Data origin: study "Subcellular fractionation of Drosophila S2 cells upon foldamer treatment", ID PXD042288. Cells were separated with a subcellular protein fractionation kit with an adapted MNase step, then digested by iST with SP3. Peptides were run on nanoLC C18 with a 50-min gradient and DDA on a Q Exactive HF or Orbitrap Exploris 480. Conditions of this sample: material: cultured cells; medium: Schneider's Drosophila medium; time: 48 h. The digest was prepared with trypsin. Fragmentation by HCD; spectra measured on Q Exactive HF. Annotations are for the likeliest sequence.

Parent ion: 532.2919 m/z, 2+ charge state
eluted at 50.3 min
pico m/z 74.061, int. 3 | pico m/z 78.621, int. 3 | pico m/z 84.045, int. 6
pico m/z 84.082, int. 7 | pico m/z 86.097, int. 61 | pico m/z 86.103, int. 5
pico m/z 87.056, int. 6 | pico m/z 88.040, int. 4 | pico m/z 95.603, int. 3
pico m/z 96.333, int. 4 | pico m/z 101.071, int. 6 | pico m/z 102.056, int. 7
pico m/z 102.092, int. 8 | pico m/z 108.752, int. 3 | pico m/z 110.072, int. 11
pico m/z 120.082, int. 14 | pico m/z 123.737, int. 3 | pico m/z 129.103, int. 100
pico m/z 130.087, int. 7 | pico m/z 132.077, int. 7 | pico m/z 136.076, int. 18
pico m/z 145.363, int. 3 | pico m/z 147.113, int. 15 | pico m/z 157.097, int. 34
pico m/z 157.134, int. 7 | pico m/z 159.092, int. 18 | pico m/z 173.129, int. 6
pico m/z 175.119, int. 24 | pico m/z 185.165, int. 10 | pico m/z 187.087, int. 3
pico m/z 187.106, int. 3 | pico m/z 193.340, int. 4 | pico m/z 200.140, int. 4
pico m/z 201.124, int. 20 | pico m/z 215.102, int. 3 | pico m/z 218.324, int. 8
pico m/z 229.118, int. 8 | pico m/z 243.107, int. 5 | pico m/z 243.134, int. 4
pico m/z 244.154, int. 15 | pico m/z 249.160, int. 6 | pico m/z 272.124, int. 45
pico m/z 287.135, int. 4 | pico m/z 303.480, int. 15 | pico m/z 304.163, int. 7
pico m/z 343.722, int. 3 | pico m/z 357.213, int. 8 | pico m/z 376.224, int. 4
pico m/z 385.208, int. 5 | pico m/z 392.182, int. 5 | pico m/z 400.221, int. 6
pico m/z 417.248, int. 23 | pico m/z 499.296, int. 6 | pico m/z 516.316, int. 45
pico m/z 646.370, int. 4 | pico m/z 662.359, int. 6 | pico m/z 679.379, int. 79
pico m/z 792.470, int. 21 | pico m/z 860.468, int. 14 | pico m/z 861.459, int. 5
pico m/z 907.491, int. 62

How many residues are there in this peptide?
The peptide is 9 residues long.

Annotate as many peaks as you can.
y1 +R = 175.119, y2 +E = 304.163, y3 +L = 417.248, y4 +V = 516.316, y5 +Y = 679.379, y6 +L = 792.470, y7 +D = 907.491, b2 +GV = 157.097, b3 +D = 272.124, b4 +L = 385.208, y2-NH3 = 287.135, y3-NH3 = 400.221, y4-NH3 = 499.296, y5-NH3 = 662.359, a2 = 129.103, a4 = 357.213, int. DL-CO = 201.124, int. VD = 215.102, int. DL = 229.118, int. LE = 243.134, int. LYV = 376.224, int. DLY = 392.182, imm. E-H2O = 84.045, imm. L/I = 86.097, imm. D = 88.040, imm. E = 102.056, imm. Y = 136.076

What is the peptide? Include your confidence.
GVDLYVLER
Estimated confidence: 99%